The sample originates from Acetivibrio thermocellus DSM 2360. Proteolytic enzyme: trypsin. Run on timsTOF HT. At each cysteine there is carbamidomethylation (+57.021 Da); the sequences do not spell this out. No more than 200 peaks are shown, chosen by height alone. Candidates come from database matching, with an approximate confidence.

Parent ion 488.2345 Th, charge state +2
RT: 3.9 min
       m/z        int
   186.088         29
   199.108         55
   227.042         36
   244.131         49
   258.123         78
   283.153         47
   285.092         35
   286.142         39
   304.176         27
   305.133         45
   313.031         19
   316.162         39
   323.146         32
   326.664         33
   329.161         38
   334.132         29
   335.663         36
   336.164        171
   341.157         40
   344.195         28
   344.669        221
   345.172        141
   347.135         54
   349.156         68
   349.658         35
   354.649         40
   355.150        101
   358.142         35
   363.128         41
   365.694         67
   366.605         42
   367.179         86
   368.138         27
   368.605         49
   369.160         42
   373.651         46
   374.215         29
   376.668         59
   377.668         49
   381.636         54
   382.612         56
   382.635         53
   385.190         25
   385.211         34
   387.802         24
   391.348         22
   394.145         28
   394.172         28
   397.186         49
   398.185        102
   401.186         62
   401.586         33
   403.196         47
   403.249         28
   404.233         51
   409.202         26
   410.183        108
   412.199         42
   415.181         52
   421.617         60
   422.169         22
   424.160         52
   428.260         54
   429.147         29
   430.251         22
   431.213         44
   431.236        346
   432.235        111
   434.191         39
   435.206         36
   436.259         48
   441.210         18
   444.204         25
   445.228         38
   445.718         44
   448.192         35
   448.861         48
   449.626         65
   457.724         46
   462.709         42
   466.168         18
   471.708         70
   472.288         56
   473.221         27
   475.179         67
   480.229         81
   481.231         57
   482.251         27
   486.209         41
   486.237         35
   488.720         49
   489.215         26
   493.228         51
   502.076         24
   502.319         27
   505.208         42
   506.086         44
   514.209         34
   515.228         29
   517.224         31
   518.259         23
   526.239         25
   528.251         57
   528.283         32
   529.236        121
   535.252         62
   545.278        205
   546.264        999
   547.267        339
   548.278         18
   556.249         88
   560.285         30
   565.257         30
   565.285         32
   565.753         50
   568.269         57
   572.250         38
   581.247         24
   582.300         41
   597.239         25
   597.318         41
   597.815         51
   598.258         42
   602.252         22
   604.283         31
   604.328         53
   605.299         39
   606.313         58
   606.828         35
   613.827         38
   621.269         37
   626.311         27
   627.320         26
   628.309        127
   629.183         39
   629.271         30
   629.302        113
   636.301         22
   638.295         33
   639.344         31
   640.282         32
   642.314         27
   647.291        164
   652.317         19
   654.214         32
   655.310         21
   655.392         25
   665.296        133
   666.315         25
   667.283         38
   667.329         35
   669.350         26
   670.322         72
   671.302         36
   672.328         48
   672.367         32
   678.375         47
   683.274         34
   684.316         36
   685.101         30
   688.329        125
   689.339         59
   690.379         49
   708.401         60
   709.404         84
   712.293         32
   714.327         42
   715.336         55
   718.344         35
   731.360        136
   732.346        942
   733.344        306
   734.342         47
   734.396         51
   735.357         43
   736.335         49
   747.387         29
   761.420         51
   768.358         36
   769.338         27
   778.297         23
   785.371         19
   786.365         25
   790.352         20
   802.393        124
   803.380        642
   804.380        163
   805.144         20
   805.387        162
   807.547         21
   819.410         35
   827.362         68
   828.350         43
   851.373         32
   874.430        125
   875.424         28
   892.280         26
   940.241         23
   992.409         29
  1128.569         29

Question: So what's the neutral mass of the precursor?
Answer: 974.454 Da, which is the difference m/z − 1.00728 multiplied by 2.

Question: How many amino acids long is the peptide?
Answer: It has 9 residues.

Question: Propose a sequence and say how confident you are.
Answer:
1. TAAWN(deam)GAQR, 99%

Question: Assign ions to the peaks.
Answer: 374.215 y(3), 431.236 y(4), 546.264 y(5), 732.346 y(6), 803.380 y(7), 874.430 y(8), 244.131 b(3), 602.252 b(6), 529.236 y(5)-NH3, 786.365 y(7)-NH3, 412.199 b(4)-H2O, 329.161 int. AAW, 547.267 y(5) 13C, 733.344 y(6) 13C, 734.342 y(6) 13C2, 804.380 y(7) 13C, 805.387 y(7) 13C2